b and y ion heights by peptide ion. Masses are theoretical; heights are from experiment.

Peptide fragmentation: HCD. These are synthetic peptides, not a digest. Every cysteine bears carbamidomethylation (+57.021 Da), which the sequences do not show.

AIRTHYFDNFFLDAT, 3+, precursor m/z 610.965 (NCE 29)
120.066:25% <y1>
185.128:1% <b2>
191.103:9% <y2>
290.172:3% <b5(2+)>
306.130:1% <y3>
341.230:2% <b3>
371.703:8% <b6(2+)>
419.214:1% <y4>
442.277:2% <b4>
445.238:5% <b7(2+)>
502.751:14% <b8(2+)>
559.773:62% <b9(2+)>
579.336:19% <b5>
633.307:100% <b10(2+)>
706.841:35% <b11(2+)>
742.399:10% <b6>
763.383:7% <b12(2+)>
820.896:34% <b13(2+)>
856.415:3% <b14(2+)>
889.468:5% <b7>
1004.495:5% <b8>
1118.538:5% <b9>
1265.606:4% <b10>
1412.675:2% <b11>

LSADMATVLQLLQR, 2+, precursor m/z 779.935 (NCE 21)
175.119:20% <y1>
201.123:7% <b2>
272.160:2% <b3>
303.178:40% <y2>
387.187:15% <b4>
416.262:31% <y3>
518.228:17% <b5>
529.346:32% <y4>
586.845:1% <y10(2+)>
589.265:26% <b6>
644.358:3% <y11(2+)>
657.404:49% <y5>
679.877:7% <y12(2+)>
690.313:12% <b7>
723.393:3% <y13(2+)>
770.488:100% <y6>
789.381:27% <b8>
869.557:34% <y7>
902.465:13% <b9>
970.604:55% <y8>
1030.524:12% <b10>
1041.641:36% <y9>
1143.608:13% <b11>
1172.682:10% <y10>
1256.692:10% <b12>
1287.709:7% <y11>
1358.746:4% <y12>
1384.750:5% <b13>
1445.778:1% <y13>

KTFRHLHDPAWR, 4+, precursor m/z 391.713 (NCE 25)
175.119:10% <y1>
230.150:1% <b2>
265.148:93% <y4(2+)>
267.163:1% <b4(2+)>
307.512:7% <b7(3+)>
322.661:15% <y5(2+)>
335.693:1% <b5(2+)>
344.510:1% <y8(3+)>
345.854:54% <b8(3+)>
361.198:52% <y2>
378.205:7% <b9(3+)>
396.544:4% <y9(3+)>
401.884:5% <b10(3+)>
432.235:35% <y3>
445.567:9% <y10(3+)>
460.764:17% <b7(2+)>
479.250:63% <y11(3+)>
516.262:17% <y8(2+)>
518.278:48% <b8(2+)>
529.288:100% <y4>
566.804:5% <b9(2+)>
602.323:2% <b10(2+)>
644.315:5% <y5>
783.462:2% <b6>

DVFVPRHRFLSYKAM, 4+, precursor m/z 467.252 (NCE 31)
150.058:22% <y1>
215.103:8% <b2>
221.095:12% <y2>
300.147:1% <y5(2+)>
349.190:1% <y3>
362.171:1% <b3>
469.256:9% <y11(3+)>
502.278:20% <y12(3+)>
551.301:100% <y13(3+)>
576.803:1% <y9(2+)>
584.324:3% <y14(3+)>
599.286:2% <y5>
703.380:4% <y11(2+)>
752.914:4% <y12(2+)>

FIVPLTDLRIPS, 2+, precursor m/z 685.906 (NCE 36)
203.103:10% <y2>
261.160:57% <b2>
316.187:1% <y3>
360.228:2% <b3>
472.288:3% <y4>
506.295:10% <y9(2+)>
555.830:1% <y10(2+)>
585.372:47% <y5>
700.399:10% <y6>
801.446:40% <y7>
914.531:22% <y8>
1011.583:100% <y9>
1055.625:2% <b9>
1110.652:13% <y10>
1223.736:1% <y11>

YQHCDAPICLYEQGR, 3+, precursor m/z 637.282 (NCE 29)
175.119:4% <y1>
232.140:7% <y2>
245.124:1% <y4(2+)>
292.129:2% <b2>
326.656:5% <y5(2+)>
352.626:2% <b5(2+)>
360.199:22% <y3>
383.198:2% <y6(2+)>
388.145:6% <b6(2+)>
429.188:4% <b3>
436.671:43% <b7(2+)>
463.213:7% <y7(2+)>
489.242:43% <y4>
493.213:6% <b8(2+)>
568.282:6% <y9(2+)>
573.229:13% <b9(2+)>
589.219:2% <b4>
603.800:1% <y10(2+)>
629.771:4% <b10(2+)>
652.305:100% <y5>
704.246:7% <b5>
765.389:59% <y6>
775.283:54% <b6>
809.859:1% <y13(2+)>
872.336:4% <b7>
925.420:64% <y7>
985.420:24% <b8>
1038.504:7% <y8>
1135.556:2% <y9>
1145.450:7% <b9>
1258.534:3% <b10>